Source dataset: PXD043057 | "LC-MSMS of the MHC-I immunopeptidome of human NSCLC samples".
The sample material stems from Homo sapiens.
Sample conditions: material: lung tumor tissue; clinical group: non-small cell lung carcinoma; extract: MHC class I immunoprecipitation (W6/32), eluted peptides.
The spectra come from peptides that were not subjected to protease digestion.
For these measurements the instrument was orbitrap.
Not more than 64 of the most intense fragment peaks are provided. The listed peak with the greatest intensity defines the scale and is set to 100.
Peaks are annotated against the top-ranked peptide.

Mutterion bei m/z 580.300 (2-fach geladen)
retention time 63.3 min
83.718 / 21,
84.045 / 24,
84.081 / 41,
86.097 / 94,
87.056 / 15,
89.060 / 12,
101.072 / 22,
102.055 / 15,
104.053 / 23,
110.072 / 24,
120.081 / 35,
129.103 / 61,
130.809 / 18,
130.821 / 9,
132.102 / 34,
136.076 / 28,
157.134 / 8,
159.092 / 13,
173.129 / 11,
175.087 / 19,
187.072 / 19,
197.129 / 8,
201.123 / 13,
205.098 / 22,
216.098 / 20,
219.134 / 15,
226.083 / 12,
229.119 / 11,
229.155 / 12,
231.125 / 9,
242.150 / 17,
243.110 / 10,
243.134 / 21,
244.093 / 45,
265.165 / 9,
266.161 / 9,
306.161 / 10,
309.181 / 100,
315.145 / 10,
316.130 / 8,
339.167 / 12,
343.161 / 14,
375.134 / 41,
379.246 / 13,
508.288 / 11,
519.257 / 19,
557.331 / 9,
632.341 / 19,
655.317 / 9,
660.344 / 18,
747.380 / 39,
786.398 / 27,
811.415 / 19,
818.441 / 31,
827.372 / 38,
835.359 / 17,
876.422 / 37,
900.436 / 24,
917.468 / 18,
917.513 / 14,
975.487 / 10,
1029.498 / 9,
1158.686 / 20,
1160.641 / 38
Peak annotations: 132.102 [y_1], 266.161 [b_2], 379.246 [b_3], 508.288 [b_4], 786.398 [b_6], 900.436 [b_7], 242.150 [y_2-H2O], 243.134 [y_2-NH3], 876.422 [y_7-H2O], 84.045 [immonium E-H2O], 84.081 [immonium K-NH3], 86.097 [immonium L/I], 87.056 [immonium N], 101.072 [immonium Q], 102.055 [immonium E], 104.053 [immonium M], 110.072 [immonium H], 120.081 [immonium F]
Interpretation: KHLEFMNQL
Probability: 99%
Chemical formula: C52H82N14O14S | Intensity explained: 34% | Protein match: Kinesin light chain 1 (KLC1, Q07866) | Order not shown by the fragments: K1-H2, F5-M6